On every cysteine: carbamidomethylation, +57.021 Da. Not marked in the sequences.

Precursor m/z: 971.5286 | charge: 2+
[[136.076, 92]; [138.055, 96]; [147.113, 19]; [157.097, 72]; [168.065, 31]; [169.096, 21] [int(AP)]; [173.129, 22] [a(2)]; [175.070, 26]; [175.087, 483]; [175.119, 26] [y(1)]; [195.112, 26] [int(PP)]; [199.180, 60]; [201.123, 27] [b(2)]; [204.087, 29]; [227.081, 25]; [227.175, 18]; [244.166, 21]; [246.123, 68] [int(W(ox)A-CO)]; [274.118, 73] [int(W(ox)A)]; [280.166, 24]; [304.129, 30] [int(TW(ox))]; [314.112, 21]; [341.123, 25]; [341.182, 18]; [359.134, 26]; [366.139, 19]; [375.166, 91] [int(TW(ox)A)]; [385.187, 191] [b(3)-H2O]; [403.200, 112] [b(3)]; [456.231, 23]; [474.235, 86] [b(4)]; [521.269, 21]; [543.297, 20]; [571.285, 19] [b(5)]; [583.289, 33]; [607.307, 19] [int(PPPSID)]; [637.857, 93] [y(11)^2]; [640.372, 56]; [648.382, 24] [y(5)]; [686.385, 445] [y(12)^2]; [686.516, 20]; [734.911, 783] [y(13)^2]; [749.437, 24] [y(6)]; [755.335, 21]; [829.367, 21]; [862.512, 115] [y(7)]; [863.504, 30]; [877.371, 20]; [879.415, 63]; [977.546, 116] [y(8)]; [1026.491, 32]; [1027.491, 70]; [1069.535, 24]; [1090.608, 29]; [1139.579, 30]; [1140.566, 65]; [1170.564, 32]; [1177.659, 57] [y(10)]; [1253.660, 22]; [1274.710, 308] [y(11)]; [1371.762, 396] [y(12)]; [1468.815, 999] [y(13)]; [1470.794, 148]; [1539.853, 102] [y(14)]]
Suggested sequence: VTW(ox)APPPSIDLTNFLVR
Conf.: 90%
PTMs: oxidation on W3 | Formula: C91H140N22O25 | Calculated monoisotopic mass: 1941.0360 Da | Precursor mass error: +3.4 ppm | Matched intensity: 69% | From protein: Fibronectin (FN1, P02751) | Residues: 1376-1392 | Neutral mass: 1941.043 Da

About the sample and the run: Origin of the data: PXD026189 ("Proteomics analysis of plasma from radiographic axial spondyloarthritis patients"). The sample was obtained from Homo sapiens. Sample conditions: material: depleted plasma; treatment: adalimumab; clinical group: axial spondyloarthritis, non-responder. enzyme=trypsin. Acquired on Q Exactive HF.